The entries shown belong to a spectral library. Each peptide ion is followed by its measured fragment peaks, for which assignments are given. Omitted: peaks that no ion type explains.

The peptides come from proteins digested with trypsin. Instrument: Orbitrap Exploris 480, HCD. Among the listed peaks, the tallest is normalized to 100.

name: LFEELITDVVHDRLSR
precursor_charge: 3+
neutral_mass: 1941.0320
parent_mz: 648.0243
data:
  102.055: 3  # imm(E)
  110.072: 4  # imm(H)
  120.081: 76  # imm(F)
  173.129: 23  # int. LS-CO
  175.121: 12  # y(1)
  201.125: 8  # int. LS
  233.166: 100  # a(2)
  249.125: 10  # int. FE-CO
  259.094: 9  # int. EE
  261.161: 38  # b(2)
  277.120: 15  # int. FE
  354.168: 4  # int. EEL-H2O
  372.182: 8  # int. EEL
  375.240: 5  # y(3)
  390.208: 9  # b(3)
  406.164: 11  # int. FEE
  441.750: 4  # y(7)++
  491.286: 41  # y(8)++
  519.248: 13  # b(4)
  531.341: 13  # y(4)
  548.804: 9  # y(9)++
  590.811: 5  # y(10)-NH3++
  591.311: 6  # y(10)-NH3++ 13C
  599.325: 48  # y(10)++
  599.824: 60  # y(10)++ 13C
  655.865: 58  # y(11)++
  703.899: 10  # y(12)-NH3++
  712.410: 45  # y(12)++
  712.909: 71  # y(12)++ 13C
  767.919: 8  # y(13)-H2O++
  768.424: 17  # y(13)-NH3++
  776.931: 40  # y(13)++
  832.443: 16  # b(14)-NH3++
  832.945: 34  # y(14)-NH3++
  841.453: 81  # y(14)++
  914.994: 22  # y(15)++
ID confidence: 0.99

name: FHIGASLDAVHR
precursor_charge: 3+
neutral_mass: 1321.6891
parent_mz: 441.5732
data:
  110.072: 26  # imm(H)
  120.082: 9  # imm(F)
  143.118: 7  # int. IG-CO
  156.594: 7  # y(2)++
  159.078: 6  # int. AS
  171.114: 10  # int. IG
  175.120: 28  # y(1)
  206.129: 9  # y(3)++
  223.157: 7  # int. HI-CO
  241.647: 10  # y(4)++
  251.151: 8  # int. HI
  257.140: 15  # a(2)
  285.136: 71  # b(2)
  295.155: 5  # y(2)-NH3
  299.160: 9  # y(5)++
  312.180: 44  # y(2)
  355.703: 4  # y(6)++
  392.548: 9  # y(11)+++
  398.222: 21  # b(3)
  411.246: 34  # y(3)
  421.221: 5  # b(8)++
  435.894: 6  # precursor-NH3+++
  455.245: 5  # b(4)
  463.251: 12  # y(9)++
  482.287: 52  # y(4)
  519.792: 9  # y(10)++
  526.284: 17  # b(5)
  574.792: 7  # b(11)++
  580.289: 8  # y(5)-NH3
  595.303: 22  # b(6)-H2O
  597.313: 100  # y(5)
  613.314: 32  # b(6)
  710.394: 10  # y(6)
  797.434: 14  # y(7)
  841.430: 13  # b(8)
  868.467: 5  # y(8)
  912.468: 7  # b(9)
  925.493: 18  # y(9)
ID confidence: 0.99

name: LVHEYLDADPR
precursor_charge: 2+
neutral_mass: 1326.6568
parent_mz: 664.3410
data:
  110.072: 15  # imm(H)
  175.120: 13  # y(1)
  272.173: 100  # y(2)
  350.221: 7  # b(3)
  430.176: 4  # int. HEY
  479.266: 6  # b(4)
  573.273: 6  # y(5)
  849.415: 3  # y(7)
  941.490: 15  # b(8)
  1056.514: 6  # b(9)
ID confidence: 0.99